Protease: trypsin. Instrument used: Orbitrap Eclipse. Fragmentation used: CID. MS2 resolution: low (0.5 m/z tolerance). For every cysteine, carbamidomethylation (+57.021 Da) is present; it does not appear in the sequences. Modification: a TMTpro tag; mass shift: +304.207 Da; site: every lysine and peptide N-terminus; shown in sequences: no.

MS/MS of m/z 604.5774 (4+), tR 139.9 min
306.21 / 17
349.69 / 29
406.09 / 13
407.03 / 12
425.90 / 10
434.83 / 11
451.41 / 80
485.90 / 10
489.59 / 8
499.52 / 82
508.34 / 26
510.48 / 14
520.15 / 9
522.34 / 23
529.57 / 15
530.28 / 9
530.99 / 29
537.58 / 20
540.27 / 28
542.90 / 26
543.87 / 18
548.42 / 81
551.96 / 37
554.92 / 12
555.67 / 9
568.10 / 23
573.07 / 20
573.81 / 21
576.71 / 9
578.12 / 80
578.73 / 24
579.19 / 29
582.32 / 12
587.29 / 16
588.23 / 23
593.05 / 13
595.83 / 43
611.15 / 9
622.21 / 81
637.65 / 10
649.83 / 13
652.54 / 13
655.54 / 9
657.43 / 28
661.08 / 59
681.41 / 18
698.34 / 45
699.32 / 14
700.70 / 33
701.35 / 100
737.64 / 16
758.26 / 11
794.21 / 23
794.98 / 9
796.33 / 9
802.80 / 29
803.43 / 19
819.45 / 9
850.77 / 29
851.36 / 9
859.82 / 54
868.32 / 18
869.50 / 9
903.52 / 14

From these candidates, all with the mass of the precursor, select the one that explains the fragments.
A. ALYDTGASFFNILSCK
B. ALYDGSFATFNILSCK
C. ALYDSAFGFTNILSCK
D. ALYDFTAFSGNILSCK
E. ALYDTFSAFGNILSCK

Option E: ALYDTFSAFGNILSCK. Matched b and y ions stand at 11 for A, 11 for B, 9 for C, 11 for D and 14 for E.

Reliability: almost certain, 99%
Interpreted peaks:
| m/z | ion |
|---|---|
| 451.41 | y1 |
| 698.34 | y3 |
| 548.42 | y7²⁺ |
| 622.21 | y8²⁺ |
| 657.43 | y9²⁺ |
| 701.35 | y10²⁺ |
| 587.29 | b8²⁺ |
| 661.08 | b9²⁺ |
| 859.82 | b13²⁺ |
| 699.32 | y3+i |